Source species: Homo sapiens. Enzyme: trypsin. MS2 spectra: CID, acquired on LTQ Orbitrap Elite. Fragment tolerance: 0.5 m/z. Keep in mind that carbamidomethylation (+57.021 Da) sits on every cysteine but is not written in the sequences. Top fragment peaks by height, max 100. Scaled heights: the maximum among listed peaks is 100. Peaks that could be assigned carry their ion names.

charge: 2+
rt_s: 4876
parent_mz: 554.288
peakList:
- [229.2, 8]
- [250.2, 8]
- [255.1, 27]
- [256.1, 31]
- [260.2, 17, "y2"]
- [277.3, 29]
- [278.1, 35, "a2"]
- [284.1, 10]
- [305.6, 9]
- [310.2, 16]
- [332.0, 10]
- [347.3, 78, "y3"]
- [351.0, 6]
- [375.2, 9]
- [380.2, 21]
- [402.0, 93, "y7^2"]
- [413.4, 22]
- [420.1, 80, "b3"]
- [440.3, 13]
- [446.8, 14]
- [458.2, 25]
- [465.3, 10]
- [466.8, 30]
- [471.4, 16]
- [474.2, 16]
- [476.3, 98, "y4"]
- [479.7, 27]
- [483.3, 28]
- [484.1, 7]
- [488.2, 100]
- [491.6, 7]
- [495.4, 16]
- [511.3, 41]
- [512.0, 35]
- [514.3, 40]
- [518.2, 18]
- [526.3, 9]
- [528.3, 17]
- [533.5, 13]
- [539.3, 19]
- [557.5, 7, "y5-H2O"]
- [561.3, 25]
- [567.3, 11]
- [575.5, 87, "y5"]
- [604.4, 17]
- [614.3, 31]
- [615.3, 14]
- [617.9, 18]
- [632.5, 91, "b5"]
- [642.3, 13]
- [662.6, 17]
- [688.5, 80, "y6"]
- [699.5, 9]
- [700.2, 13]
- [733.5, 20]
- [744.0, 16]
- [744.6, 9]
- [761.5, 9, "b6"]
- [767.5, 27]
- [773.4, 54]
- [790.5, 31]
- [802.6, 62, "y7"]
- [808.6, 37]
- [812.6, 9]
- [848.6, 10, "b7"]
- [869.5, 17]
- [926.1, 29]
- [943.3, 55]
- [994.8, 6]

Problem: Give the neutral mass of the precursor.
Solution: First m/z − 1.00728, then × 2: 1106.561 Da.

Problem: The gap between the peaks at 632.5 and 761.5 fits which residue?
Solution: The distance between the peaks is 129.0, which fits the residue mass of glutamate (E), 129.0.

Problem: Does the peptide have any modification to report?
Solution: Yes. Mods: formylation on the N-terminus.

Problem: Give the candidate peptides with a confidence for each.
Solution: [+27.9949]-NYNLVESLK
Chance of being right: 90%
Other contenders: nothing close

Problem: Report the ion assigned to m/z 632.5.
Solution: The peak at m/z 632.5 is b5: the first 5 residues (NYNLV), charge 1+.

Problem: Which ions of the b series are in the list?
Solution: b3, b5, b6 and b7.

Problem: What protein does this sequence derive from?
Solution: Heparin cofactor 2 (SERPIND1, P05546), residues 402 to 410.